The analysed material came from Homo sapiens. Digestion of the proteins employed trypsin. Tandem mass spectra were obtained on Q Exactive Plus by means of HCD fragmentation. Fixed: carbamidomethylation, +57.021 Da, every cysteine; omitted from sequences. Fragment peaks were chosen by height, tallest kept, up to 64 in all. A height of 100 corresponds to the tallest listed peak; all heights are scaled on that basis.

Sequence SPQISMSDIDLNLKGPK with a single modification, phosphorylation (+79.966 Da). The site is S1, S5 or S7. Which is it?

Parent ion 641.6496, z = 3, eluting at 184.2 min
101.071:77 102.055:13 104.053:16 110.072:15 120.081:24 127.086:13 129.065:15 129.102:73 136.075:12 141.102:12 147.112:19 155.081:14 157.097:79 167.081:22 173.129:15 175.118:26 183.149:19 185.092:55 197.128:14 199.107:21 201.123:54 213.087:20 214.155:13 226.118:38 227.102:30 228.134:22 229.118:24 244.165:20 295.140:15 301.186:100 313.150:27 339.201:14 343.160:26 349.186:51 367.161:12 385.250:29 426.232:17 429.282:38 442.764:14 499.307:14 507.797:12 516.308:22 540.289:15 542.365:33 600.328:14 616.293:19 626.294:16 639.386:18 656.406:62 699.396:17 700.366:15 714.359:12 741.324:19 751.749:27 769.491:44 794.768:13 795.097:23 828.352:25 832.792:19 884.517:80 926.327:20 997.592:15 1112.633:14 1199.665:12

The modified residue is S5: SPQIS[Phospho]MSDIDLNLKGPK. Take y11(2+) at 600.328 and y11 at 1199.665: this evidence fits S5 and not S7. The modification must be on S5, not on S1, to fit b2 at 185.092, b3 at 313.150 and b4 at 426.232.

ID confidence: 0.98
Matched peaks: 301.186 = y3, 884.517 = y8, 157.097 = a2, 101.071 = imm Q, 129.102 = y1-18, 656.406 = y6, 185.092 = b2, 201.123 = int. DI-28, 769.491 = y7, 226.118 = int. PQ, 429.282 = y4, 542.365 = y5, 385.250 = y7(2+), 313.150 = b3, 343.160 = int. DLN, 828.352 = b8-98, 229.118 = int. DI, 228.134 = int. LN, 167.081 = b2-18, 244.165 = y2, 926.327 = b8, 147.112 = y1, 639.386 = y6-17, 426.232 = b4, 104.053 = imm M, 626.294 = b6-98, 295.140 = b3-18, 997.592 = y9, 700.366 = y13-98(2+), 499.307 = y9(2+), 339.201 = int. PQI, 600.328 = y11(2+), 155.081 = int. GP, 1112.633 = y10, 442.764 = y8(2+), 127.086 = int. GP-28, 1199.665 = y11